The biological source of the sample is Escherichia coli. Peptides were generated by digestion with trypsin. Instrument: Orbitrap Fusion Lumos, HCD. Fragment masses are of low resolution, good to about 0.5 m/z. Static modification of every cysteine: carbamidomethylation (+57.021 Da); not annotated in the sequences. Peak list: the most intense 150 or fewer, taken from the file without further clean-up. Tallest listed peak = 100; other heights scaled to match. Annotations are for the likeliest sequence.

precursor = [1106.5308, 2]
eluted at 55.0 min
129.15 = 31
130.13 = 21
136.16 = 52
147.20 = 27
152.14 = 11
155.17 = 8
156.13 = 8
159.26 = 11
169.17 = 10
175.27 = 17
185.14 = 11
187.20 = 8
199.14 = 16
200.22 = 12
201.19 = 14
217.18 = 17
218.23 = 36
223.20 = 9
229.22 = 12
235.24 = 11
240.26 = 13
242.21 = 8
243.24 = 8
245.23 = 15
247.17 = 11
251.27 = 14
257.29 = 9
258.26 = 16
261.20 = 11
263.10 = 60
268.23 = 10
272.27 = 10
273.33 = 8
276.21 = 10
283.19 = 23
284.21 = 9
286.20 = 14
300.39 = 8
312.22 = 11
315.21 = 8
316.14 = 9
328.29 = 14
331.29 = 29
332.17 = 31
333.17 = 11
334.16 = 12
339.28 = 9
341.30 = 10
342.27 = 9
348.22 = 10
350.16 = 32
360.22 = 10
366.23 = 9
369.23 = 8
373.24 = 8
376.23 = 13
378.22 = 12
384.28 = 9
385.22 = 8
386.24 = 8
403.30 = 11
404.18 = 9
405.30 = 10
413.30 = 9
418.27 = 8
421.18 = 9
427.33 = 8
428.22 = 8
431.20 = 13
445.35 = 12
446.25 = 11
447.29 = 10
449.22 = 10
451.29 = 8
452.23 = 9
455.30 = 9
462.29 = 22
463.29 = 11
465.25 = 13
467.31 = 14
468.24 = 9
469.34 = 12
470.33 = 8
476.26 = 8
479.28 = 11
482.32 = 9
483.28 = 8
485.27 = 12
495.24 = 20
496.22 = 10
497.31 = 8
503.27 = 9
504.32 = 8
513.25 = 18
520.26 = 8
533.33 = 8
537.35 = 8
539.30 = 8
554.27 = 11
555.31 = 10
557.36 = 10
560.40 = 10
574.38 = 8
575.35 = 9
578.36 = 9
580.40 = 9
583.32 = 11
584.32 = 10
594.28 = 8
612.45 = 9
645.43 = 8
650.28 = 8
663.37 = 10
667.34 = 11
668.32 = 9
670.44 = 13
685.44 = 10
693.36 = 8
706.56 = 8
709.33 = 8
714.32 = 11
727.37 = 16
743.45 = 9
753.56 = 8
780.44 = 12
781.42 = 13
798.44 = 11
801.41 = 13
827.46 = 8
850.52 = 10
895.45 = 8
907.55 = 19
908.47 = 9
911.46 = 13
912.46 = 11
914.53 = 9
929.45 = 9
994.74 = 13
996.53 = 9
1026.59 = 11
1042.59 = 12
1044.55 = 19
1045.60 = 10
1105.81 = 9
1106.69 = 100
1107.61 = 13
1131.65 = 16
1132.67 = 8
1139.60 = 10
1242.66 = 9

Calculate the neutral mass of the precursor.
It is 2211.047 Da, since (m/z − 1.00728) × 2 gives that value.

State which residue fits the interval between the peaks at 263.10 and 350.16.
Between the peaks lies a gap of 87.06, matching serine (S), for which the residue mass is 87.03.

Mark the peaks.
[(147.20, "y1"), (218.23, "y2"), (331.29, "y3"), (462.29, "y4"), (575.35, "y5"), (706.56, "y6"), (850.52, "y8"), (907.55, "y9"), (1044.55, "y10"), (1131.65, "y11"), (263.10, "b2"), (350.16, "b3"), (513.25, "b4"), (727.37, "b6"), (129.15, "y1-H2O"), (201.19, "y2-NH3"), (445.35, "y4-NH3"), (1026.59, "y10-H2O"), (332.17, "b3-H2O"), (495.24, "b4-H2O"), (594.28, "b5-H2O"), (709.33, "b6-H2O"), (235.24, "a2"), (485.27, "a4"), (136.16, "Y immonium"), (908.47, "y9 isotope"), (1045.60, "y10 isotope"), (1132.67, "y11 isotope")]

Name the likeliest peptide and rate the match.
1) M(+15.99)DSYVDLLQSHGGSMIMLAK | 0.99